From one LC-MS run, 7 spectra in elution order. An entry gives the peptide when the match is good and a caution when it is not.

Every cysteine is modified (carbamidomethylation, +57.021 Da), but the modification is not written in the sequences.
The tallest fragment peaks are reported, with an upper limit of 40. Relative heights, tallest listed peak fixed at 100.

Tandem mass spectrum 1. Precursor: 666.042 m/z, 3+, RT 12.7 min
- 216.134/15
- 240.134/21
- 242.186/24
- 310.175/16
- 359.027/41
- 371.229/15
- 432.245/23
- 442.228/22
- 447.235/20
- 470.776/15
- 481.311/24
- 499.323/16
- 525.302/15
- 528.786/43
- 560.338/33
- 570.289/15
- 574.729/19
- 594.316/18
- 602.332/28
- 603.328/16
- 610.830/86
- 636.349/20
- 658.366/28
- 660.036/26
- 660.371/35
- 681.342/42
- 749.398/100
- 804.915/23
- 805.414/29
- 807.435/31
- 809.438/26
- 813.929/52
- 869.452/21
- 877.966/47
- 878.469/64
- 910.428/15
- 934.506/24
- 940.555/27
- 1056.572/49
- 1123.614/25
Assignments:
y14++ 749.40
y16++ isotope 878.47
y10 1056.57
y16++ 877.97
y10++ 528.79
precursor-NH3+++ 660.37
y5 560.34
y15-NH3++ 805.41
precursor-H2O+++ 660.04
b2 242.19
b4-H2O 481.31
y17++ 934.51
y4 432.25
y15-H2O++ 804.92
int(PESK) 442.23
y16-NH3++ 869.45
y12++ 636.35
b4 499.32
int(IKE) 371.23
y2-H2O 216.13
b8++ 470.78
Suggested sequence: KIKEPESKPNGIDKPTSK - 0.90
Molecular formula: C87H150N24O29; Cleavages seen: 7 of 17

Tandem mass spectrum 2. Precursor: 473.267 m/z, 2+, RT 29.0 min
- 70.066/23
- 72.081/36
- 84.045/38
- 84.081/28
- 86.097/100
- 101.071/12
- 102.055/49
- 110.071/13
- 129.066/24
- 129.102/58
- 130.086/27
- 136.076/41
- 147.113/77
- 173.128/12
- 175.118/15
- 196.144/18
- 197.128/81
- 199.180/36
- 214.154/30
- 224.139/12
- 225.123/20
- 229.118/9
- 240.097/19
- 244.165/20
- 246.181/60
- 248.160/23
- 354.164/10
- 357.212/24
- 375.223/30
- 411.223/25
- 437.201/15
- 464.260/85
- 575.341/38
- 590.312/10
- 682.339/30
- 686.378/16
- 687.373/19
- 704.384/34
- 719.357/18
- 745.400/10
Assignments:
immonium L/I 86.10
precursor-H2O++ 464.26
y1 147.11
y2 246.18
y1-H2O 129.10
immonium E 102.06
y5 575.34
immonium E-H2O 84.05
immonium V 72.08
y6 704.38
a2 214.15
y3 375.22
b6-H2O 682.34
immonium K-NH3 84.08
y1-NH3 130.09
y3-H2O 357.21
b2-NH3 225.12
y6-H2O 686.38
b2-H2O 224.14
a1 101.07
b3-NH3 354.16
int(VE) 229.12
Suggested sequence: QLETVEVK - 0.99
Molecular formula: C41H72N10O15; Cleavages seen: 5 of 7

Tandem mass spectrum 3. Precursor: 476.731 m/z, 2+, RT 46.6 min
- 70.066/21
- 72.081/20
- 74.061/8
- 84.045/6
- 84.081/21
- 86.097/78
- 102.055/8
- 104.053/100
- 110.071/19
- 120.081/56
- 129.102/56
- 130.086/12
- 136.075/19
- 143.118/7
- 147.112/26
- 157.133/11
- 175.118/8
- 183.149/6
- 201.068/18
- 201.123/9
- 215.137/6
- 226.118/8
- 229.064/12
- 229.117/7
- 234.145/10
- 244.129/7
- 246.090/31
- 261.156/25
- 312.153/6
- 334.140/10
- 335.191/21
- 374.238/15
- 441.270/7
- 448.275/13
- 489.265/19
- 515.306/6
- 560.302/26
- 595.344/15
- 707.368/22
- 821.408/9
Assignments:
immonium M 104.05
immonium L/I 86.10
immonium F 120.08
y1-H2O 129.10
b2 246.09
y5 560.30
y1 147.11
y2 261.16
y6 707.37
immonium K-NH3 84.08
y4 489.27
y3 374.24
b2-NH3 229.06
y1-NH3 130.09
int(FAD) 334.14
int(DL-CO) 201.12
y7 821.41
int(DL) 229.12
y2-NH3 244.13
Suggested sequence: MNFADLNK - 0.99
Molecular formula: C41H65N11O13S; Cleavages seen: 7 of 7

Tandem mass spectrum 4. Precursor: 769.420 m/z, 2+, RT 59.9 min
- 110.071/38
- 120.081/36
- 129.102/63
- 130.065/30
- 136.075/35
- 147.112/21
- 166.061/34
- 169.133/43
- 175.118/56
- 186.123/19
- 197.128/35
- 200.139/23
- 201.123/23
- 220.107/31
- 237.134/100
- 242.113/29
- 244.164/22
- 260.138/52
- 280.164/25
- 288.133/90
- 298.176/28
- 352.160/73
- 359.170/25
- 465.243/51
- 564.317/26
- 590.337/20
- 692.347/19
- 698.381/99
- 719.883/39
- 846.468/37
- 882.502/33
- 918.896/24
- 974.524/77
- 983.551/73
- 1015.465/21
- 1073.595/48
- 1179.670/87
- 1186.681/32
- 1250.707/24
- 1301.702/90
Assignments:
b2 237.13
y11 1301.70
y8 974.52
b3 352.16
y1 175.12
b4 465.24
y9 1073.60
y12++ 719.88
immonium H 110.07
y7 846.47
y10 1186.68
b5 564.32
Suggested sequence: VHDLVQSTLEQIR - 0.99
Molecular formula: C66H112N20O22; Cleavages seen: 7 of 12
Likely also present: TWAPVTIAPTAGQPK, charge 2, m/z 769.42; its peaks: y1 147.11, y2 244.16, b2 288.13, b3 359.17, y7 698.38, y9 882.50, y10 983.55, y12 1179.67, y13 1250.71

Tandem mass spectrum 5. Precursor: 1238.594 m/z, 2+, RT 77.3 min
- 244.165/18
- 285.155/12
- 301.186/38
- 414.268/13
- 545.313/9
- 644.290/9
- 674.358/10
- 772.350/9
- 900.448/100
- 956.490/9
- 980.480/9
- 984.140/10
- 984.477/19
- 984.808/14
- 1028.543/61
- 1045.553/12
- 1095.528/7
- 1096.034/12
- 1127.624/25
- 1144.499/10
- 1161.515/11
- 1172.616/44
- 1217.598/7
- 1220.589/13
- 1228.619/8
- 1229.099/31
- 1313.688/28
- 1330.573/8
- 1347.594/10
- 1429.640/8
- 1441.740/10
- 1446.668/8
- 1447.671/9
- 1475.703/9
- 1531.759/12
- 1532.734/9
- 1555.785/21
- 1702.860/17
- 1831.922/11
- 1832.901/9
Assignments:
y13 1531.76
y19++ 1096.03
y16 1832.90
y10 1217.60
Suggested sequence: LGDQVMDSVSNLDSQQIEEQIK - 0.60

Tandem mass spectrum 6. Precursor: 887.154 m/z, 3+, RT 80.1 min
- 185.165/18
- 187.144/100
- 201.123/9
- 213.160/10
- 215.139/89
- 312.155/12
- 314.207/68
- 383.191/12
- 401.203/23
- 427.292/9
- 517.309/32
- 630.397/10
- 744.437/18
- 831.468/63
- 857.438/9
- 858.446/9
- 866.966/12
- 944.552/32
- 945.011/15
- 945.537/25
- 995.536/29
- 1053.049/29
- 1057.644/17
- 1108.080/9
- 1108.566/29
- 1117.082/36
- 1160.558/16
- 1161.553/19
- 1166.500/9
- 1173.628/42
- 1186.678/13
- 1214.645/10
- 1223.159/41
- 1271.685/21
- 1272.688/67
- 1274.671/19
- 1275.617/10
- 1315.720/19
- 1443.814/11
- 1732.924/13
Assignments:
a2 187.14
b2 215.14
b3 314.21
y8 831.47
y22++ 1173.63
y23++ 1223.16
y21++ 1117.08
y9 944.55
y5 517.31
y19++ 995.54
y21-NH3++ 1108.57
y20++ 1053.05
y12 1315.72
y7 744.44
int(IV-CO) 185.17
y10 1057.64
y18++ 945.01
y11 1186.68
y16 1732.92
y16++ 866.97
y13 1443.81
int(IV) 213.16
y6 630.40
y23-NH3++ 1214.65
y21-H2O++ 1108.08
b4 427.29
int(IS) 201.12
b16++ 858.45
Suggested sequence: TIVIQDTGVGMTKEELISNLGTIAR - 0.99
Molecular formula: C114H199N31O39S; Cleavages seen: 16 of 24; Protein match: Heat shock protein 75 kDa, mitochondrial (A0A7M7Q761); Residues: 156-180

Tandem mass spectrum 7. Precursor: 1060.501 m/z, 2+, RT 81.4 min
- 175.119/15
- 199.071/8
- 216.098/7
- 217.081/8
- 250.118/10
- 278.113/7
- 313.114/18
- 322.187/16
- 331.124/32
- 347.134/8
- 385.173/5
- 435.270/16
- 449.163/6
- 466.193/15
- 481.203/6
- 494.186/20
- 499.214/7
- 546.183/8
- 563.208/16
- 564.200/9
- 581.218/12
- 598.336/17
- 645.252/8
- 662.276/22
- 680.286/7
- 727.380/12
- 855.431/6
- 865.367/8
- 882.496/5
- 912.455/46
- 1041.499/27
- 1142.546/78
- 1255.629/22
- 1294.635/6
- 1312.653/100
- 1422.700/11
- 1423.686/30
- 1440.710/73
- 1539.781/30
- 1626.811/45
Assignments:
y11 1312.65
y9 1142.55
y12 1440.71
y7 912.46
y14 1626.81
b3 331.12
y12-NH3 1423.69
y13 1539.78
y8 1041.50
b6-H2O 662.28
y10 1255.63
b4 494.19
b3-H2O 313.11
y4 598.34
y3 435.27
y2 322.19
b5-H2O 563.21
y1 175.12
a4 466.19
y5 727.38
b5 581.22
y12-H2O 1422.70
int(NY-CO) 250.12
b2 217.08
b2-H2O 199.07
b8 865.37
int(NY) 278.11
int(TN) 216.10
b6 680.29
y6 855.43
y11-H2O 1294.64
Suggested sequence: DTNYSVQGLTEGQEYLFR - 0.99
Molecular formula: C93H138N24O33; Cleavages seen: 16 of 17

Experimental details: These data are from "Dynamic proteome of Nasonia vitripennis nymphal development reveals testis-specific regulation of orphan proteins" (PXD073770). Source species: Nasonia vitripennis. Protease used: trypsin. Measured on Q Exactive HF.